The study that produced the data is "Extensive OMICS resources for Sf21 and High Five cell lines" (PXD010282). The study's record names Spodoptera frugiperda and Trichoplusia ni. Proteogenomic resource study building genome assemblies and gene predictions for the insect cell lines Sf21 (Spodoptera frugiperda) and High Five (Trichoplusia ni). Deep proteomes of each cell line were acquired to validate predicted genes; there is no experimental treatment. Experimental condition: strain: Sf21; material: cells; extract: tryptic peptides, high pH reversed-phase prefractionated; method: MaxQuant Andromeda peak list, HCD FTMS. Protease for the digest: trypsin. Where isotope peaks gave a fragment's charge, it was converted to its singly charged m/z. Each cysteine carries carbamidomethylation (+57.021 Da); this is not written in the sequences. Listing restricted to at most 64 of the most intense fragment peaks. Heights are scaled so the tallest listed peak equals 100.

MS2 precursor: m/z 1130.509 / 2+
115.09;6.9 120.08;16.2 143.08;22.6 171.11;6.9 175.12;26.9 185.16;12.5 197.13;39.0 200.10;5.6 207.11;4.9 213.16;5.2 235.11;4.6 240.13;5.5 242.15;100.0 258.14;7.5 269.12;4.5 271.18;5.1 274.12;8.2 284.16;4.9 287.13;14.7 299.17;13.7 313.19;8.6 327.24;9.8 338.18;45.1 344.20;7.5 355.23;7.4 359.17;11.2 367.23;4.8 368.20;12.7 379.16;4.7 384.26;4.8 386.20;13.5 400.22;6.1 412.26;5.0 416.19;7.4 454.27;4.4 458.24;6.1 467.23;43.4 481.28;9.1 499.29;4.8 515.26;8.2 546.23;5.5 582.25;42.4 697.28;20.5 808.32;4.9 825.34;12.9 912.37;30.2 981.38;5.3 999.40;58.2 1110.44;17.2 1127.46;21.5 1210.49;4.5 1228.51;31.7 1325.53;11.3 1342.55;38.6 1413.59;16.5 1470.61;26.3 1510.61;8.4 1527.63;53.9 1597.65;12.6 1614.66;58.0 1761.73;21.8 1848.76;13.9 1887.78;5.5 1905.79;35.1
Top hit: AAVIGSFSGGANTQSSQDDEYR (very high, 99%)
Cleavages seen: 20 of 21 | Neutral mass: 2259.003 Da | Residues the ladder does not order: none
Fragment annotation: {"115.09": "a2", "120.08": "imm F", "143.08": "b2", "171.11": "internal AV", "175.12": "y1", "185.16": "internal VI-CO", "207.11": "internal SF-CO", "213.16": "internal VI", "235.11": "internal SF", "240.13": "internal IGS-H2O", "242.15": "b3", "258.14": "internal IGS", "269.12": "internal ANT-H2O", "287.13": "internal ANT", "327.24": "a4", "338.18": "y2", "355.23": "b4", "379.16": "internal GSFS", "384.26": "a5", "412.26": "b5", "467.23": "y3", "481.28": "b6-H2O", "499.29": "b6", "582.25": "y4", "697.28": "y5", "808.32": "y6-NH3", "825.34": "y6", "912.37": "y7", "981.38": "y8-H2O", "999.40": "y8", "1110.44": "y9-NH3", "1127.46": "y9", "1210.49": "y10-H2O", "1228.51": "y10", "1325.53": "y11-NH3", "1342.55": "y11", "1413.59": "y12", "1470.61": "y13", "1510.61": "y14-NH3", "1527.63": "y14", "1597.65": "y15-NH3", "1614.66": "y15", "1761.73": "y16", "1848.76": "y17", "1887.78": "y18-H2O", "1905.79": "y18"}